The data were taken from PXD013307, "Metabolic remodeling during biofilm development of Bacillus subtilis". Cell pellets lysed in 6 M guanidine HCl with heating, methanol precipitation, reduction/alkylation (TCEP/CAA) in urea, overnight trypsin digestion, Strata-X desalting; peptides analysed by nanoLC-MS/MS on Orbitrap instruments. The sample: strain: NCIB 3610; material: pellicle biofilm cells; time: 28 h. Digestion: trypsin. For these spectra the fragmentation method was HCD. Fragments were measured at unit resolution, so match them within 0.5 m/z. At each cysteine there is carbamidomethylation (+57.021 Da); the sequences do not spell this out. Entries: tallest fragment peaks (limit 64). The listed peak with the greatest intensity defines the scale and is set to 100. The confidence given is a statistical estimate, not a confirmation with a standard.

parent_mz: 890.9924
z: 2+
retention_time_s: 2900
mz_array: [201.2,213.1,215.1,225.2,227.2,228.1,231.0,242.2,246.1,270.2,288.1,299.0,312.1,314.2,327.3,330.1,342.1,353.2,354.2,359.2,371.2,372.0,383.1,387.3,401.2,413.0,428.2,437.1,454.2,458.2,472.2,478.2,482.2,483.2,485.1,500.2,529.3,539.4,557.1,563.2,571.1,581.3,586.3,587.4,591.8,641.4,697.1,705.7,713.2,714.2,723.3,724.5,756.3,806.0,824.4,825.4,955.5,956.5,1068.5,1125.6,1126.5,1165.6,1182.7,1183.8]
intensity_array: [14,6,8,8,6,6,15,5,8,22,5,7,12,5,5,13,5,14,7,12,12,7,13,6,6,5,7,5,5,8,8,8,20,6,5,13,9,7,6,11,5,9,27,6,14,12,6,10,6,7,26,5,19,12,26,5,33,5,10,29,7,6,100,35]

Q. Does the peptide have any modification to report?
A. Modifications to report: none.

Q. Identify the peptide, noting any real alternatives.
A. GLVTEVGGLMTHGAVIAR (almost certain)

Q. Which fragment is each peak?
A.
246.1  y2
359.2  y3
458.2  y4
529.3  y5
586.3  y6
723.3  y7
824.4  y8
955.5  y9
478.2  y9^2
1068.5  y10
1125.6  y11
563.2  y11^2
1182.7  y12
591.8  y12^2
641.4  y13^2
756.3  y15^2
806.0  y16^2
270.2  b3
371.2  b4
500.2  b5
342.1  y3-17
1165.6  y12-17
353.2  b4-18
482.2  b5-18
581.3  b6-18
242.2  a3
472.2  a5
483.2  b5-18 iso1
587.4  y6 iso1
724.5  y7 iso1
825.4  y8 iso1
956.5  y9 iso1
1126.5  y11 iso1
1183.8  y12 iso1

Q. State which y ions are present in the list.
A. y2, y3, y4, y5, y6, y7, y8, y9, y10, y11, y12, y13, y15 and y16.

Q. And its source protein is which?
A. Rifampicin phosphotransferase (rph, O34309), residues 814 to 831.

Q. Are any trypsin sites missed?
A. None.